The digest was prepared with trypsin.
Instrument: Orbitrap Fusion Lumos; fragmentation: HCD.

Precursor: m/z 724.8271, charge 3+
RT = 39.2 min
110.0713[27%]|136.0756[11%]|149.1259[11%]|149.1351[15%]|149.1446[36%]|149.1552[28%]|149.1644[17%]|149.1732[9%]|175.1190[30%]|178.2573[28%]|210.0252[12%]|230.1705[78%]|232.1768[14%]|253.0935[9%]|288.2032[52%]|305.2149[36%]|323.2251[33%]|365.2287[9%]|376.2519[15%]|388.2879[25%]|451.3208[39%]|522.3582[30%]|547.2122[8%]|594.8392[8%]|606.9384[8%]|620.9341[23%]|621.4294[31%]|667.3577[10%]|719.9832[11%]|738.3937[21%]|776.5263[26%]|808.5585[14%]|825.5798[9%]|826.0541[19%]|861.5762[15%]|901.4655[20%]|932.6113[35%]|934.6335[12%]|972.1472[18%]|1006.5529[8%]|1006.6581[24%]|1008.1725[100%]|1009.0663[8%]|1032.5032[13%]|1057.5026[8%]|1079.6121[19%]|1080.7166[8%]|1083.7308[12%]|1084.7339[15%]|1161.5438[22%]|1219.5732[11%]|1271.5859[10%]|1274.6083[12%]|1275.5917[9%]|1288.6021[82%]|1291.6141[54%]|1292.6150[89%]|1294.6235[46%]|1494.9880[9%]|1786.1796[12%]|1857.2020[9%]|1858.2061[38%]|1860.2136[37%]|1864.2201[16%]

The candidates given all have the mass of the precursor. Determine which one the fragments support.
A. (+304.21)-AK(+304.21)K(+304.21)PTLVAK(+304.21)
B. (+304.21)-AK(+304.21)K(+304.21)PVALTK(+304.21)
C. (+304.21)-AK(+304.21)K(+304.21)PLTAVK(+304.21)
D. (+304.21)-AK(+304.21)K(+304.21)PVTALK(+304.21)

The answer is A. b and y ions that find a matching peak: 11 for A, 6 for B, 8 for C and 6 for D.

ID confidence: 99%
What each peak is: tag ion 305.2149; b1 376.2519; y1 451.3208; y2 522.3582; b3^2 620.9341; y3 621.4294; b5^2 719.9832; b6^2 776.5263; b2 808.5585; b7^2 826.0541; b8^2 861.5762; y6 932.6113